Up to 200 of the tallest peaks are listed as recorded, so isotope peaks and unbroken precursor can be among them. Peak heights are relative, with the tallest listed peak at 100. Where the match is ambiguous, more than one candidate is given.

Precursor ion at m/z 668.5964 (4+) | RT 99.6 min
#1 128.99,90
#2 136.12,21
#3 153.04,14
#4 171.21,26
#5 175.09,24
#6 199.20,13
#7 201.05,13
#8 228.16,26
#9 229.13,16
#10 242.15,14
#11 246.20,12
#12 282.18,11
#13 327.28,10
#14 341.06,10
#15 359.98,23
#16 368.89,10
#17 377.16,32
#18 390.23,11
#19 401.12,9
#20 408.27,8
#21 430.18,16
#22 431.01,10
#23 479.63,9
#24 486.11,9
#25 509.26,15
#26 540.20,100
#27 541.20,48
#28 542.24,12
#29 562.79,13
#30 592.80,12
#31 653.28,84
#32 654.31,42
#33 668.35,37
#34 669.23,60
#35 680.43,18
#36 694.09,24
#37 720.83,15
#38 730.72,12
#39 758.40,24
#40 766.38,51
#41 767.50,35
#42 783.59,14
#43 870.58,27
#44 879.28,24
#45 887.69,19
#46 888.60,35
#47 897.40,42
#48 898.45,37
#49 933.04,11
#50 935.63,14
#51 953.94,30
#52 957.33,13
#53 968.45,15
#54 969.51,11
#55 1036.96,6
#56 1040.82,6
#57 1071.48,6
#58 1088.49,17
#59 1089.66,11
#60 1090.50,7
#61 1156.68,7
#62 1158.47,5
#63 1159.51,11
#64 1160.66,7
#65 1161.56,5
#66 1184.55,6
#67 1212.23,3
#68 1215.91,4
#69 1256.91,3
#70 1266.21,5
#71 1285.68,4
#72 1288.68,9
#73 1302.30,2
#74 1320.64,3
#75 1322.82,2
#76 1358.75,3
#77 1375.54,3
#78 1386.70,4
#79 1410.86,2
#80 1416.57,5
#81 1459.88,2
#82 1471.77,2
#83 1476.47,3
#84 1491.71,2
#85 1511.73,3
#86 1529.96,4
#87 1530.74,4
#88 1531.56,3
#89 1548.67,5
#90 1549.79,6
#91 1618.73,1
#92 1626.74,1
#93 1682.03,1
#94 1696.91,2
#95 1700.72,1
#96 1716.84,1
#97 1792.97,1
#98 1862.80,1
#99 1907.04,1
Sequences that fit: {"KVPALKDGDFLMAESTAMLLYMAR": "confident"}
Modifications: none
Calculated mass: 2670.3583 Da
Error: -0.7 ppm
Share of listed intensity explained: 43%
Bond coverage: 15 of 23
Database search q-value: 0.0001
Organism: Xenopus laevis
Observed mass: 2670.356 Da
Stretches of unproven order: K1-V2, P3-L5, K6-G8, D9-F10, M12-A13, S15-T16
Peaks accounted for: 136.12 imm. Y, 175.09 y1, 228.16 b2, 246.20 y2, 327.28 y5^2, 377.16 y3, 509.26 b5, 540.20 y4, 541.20 y4 M+1, 592.80 b11^2, 653.28 y5, 654.31 y5 M+1, 694.09 b13^2, 758.40 b14^2, 766.38 y6, 897.40 y7, 953.94 b18^2, 968.45 y8, 969.51 y8 M+1, 1071.48 b10, 1184.55 b11, 1285.68 y11, 1358.75 a13, 1386.70 b13, 1862.80 y16

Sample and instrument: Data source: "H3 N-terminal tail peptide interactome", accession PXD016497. The specimen is from Xenopus laevis. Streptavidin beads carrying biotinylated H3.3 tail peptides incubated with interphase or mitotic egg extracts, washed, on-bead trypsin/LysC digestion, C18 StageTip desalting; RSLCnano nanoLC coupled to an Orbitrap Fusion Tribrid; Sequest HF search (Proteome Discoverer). Sample details: material: egg extract; extract: biotinylated H3.3 N-terminal tail peptide pull-down, streptavidin beads. The sample was digested using trypsin. For these spectra the fragmentation method was HCD. The fragment scans are low resolution (about ±0.5 m/z).